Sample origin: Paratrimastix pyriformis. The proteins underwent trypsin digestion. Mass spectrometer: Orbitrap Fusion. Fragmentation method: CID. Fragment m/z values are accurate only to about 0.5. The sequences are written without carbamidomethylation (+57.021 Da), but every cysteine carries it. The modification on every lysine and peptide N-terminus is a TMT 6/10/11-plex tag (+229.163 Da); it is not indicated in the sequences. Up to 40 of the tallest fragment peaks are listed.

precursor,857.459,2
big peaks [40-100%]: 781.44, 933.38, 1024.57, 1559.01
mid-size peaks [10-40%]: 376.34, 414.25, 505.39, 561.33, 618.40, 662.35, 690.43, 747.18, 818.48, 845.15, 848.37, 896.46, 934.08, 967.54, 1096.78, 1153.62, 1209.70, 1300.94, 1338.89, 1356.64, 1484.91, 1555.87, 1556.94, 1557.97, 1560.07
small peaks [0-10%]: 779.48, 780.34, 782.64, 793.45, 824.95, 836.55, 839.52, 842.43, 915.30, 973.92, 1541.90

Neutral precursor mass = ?
Computed: 1712.903 Da. Method: (m/z − 1.00728) × 2.

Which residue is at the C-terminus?
K = lysine.

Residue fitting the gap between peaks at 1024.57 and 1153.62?
The spacing comes out at 129.05. That corresponds to glutamate (E), residue mass 129.04.

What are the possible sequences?
PSFEGADYIEK
Certainty: 99%

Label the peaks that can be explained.
376.34 (y1); 414.25 (b2); 505.39 (y2); 561.33 (b3); 618.40 (y3); 662.35 (a4); 690.43 (b4); 781.44 (y4); 818.48 (b6); 848.37 (precursor-H2O^2); 896.46 (y5); 933.38 (b7); 967.54 (y6); 1024.57 (y7); 1153.62 (y8); 1209.70 (b9)

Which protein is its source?
4-hydroxyphenylacetate decarboxylase-activating enzyme fusion protein (PAPYR_2001, A0ABQ8UUK9), residues 151 to 161.

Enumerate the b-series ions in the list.
b2, b3, b4, b6, b7 and b9.

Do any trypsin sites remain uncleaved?
The peptide contains none.

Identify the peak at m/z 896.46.
The m/z 896.46 peak is y5, meaning the last 5 residues (DYIEK), charge 1+.